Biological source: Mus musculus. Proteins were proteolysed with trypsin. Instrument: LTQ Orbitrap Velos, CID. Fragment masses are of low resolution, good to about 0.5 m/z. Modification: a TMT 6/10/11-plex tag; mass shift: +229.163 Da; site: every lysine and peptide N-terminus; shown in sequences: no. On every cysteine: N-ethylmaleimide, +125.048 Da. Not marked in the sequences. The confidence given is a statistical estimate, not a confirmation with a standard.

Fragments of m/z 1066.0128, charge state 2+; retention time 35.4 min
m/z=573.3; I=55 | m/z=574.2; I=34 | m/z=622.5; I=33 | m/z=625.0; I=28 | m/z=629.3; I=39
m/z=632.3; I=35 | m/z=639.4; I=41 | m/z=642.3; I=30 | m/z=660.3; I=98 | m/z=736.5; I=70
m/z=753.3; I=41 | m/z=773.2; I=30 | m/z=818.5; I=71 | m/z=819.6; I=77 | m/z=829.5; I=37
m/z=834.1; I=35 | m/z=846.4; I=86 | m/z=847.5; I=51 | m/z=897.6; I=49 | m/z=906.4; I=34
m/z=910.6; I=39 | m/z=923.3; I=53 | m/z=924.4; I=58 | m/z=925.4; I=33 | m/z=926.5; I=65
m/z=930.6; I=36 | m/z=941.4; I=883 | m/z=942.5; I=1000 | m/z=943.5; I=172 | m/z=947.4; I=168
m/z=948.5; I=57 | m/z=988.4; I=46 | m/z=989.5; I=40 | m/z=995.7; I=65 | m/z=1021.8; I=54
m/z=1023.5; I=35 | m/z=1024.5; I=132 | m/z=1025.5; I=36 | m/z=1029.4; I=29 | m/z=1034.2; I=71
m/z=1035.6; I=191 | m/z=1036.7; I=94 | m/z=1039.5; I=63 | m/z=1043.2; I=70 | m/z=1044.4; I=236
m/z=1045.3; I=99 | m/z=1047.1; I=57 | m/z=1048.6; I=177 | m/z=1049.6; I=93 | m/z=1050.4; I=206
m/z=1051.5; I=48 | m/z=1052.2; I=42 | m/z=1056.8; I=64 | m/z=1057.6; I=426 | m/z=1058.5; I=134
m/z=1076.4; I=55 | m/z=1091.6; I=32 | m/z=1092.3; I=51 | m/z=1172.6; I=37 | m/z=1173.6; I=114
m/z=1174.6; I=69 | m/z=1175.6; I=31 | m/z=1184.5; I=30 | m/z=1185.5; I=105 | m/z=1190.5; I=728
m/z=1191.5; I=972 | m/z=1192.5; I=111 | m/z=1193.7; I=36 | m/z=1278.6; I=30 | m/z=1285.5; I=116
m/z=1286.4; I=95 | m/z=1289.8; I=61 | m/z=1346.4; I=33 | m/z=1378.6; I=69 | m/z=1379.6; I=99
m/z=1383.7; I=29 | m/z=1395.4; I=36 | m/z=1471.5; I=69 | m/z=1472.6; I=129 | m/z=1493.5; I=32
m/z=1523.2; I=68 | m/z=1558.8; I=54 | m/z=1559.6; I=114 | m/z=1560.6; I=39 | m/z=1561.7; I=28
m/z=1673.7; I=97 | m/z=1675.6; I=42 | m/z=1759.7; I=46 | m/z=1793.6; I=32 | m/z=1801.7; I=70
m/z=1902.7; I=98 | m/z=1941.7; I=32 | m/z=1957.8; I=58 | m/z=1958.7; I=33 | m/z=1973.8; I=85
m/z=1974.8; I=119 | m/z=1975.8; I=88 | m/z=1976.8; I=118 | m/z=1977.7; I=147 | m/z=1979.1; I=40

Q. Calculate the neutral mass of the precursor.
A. In daltons, 2130.011, from (m/z − 1.00728) × 2.

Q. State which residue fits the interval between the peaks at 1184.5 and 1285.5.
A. The residue matching the gap of 101.0 is threonine (T), residue mass 101.0.

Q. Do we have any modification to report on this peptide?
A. Negative.

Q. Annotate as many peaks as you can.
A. y5 = 639.4; y6 = 753.3; y8 = 941.4; y10 = 1184.5; y11 = 1285.5; y12 = 1471.5; b3 = 573.3; b4 = 660.3; b5 = 846.4; b6 = 947.4; b8 = 1190.5; b10 = 1378.6; b14 = 1793.6; y8-NH3 = 924.4; y9-NH3 = 1039.5; b4-H2O = 642.3; b8-H2O = 1172.6; b8-NH3 = 1173.6; b13-NH3 = 1675.6; a4 = 632.3; b5 isotope = 847.5; y8-NH3 isotope = 925.4; b6 isotope = 948.5; b8-NH3 isotope = 1174.6; y11 isotope = 1286.4

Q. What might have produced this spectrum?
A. TQNSWTQDGMNSLTYR
Certainty: 99%

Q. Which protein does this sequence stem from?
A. Beta-1,4-galactosyltransferase 3 (B4galt3, Q91YY2), residues 312 to 327.

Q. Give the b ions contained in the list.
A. b3, b4, b5, b6, b8, b10 and b14.

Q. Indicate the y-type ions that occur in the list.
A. y5, y6, y8, y10, y11 and y12.

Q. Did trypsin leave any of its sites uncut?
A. Zero.